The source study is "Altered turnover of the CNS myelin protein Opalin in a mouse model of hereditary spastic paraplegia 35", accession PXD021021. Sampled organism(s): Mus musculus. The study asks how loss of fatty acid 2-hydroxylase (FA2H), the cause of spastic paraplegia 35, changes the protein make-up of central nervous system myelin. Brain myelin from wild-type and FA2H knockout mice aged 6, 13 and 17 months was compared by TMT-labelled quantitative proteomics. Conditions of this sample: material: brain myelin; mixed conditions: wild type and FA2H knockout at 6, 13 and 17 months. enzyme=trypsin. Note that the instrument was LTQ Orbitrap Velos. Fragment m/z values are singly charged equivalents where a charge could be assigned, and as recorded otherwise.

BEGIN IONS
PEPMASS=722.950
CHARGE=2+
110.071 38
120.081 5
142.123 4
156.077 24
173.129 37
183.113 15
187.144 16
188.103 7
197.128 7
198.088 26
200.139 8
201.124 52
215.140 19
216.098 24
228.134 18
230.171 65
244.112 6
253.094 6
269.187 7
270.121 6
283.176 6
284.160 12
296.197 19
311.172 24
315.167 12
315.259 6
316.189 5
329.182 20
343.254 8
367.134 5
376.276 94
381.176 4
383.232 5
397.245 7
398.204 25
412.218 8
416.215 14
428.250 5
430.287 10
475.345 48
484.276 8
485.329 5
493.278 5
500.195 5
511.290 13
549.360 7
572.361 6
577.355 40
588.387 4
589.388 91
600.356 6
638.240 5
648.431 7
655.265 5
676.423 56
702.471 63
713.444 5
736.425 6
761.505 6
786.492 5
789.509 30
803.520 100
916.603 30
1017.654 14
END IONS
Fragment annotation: 376.276 (y1); 475.345 (y2); 589.388 (y3); 702.471 (y4); 803.520 (y5); 916.603 (y6); 1017.654 (y7); 201.124 (b2); 428.250 (b4); 572.361 (y3-NH3); 786.492 (y5-NH3); 183.113 (b2-H2O); 296.197 (b3-H2O); 511.290 (b5-H2O); 173.129 (a2); 187.144 (int TL-CO); 188.103 (int NT-CO); 197.128 (int TL-H2O); 198.088 (int NT-H2O); 200.139 (int LN-CO); 215.140 (int TL); 216.098 (int NT); 228.134 (int LN); 311.172 (int LNT-H2O); 315.167 (int SLN); 316.189 (int TLT); 329.182 (int LNT); 416.215 (int SLNT); 230.171 (whole tag)
Suggested sequence: ISLNTLTLNVK(tmt), probability 0.99
Explained intensity: 68%; Cleavages seen: 8 of 10; Measured neutral mass: 1443.885 Da; Order taken from the database: I1-S2, L3-N4